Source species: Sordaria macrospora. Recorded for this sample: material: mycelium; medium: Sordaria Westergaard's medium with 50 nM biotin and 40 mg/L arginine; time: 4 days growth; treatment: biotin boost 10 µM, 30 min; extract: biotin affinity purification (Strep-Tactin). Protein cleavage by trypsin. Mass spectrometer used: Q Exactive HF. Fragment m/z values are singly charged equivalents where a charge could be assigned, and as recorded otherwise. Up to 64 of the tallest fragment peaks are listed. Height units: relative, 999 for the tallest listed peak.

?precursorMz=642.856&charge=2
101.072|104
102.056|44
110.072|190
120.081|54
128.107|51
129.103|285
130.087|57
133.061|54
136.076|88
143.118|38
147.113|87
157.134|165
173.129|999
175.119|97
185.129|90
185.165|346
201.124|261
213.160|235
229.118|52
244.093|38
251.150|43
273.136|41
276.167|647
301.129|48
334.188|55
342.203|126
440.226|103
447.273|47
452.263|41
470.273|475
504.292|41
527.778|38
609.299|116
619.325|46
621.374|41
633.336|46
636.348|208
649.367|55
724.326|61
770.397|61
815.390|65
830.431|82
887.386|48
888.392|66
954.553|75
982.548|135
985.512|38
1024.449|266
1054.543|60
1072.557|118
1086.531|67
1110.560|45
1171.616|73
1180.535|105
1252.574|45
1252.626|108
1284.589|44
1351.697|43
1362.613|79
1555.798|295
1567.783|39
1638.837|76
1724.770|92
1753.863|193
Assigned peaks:
y1	133.061
y4	440.226
y6	636.348
y8	830.431
y10	1072.557
y11	1171.616
b2	213.160
b3	342.203
b6	649.367
b9	982.548
y6-NH3	619.325
y10-H2O	1054.543
y10-H2O 2+	527.778
a2	185.165
a6	621.374
a9	954.553
int HPV	334.188
int PVHL	447.273
int PVHLG	504.292
E immonium	102.056
H immonium	110.072
Matches:
* LVELGHPVHLGN [98%]
Mods: none
Chemical formula: C58H93N17O16
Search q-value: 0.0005
Organism: Sordaria macrospora
Neutral mass: 1283.697 Da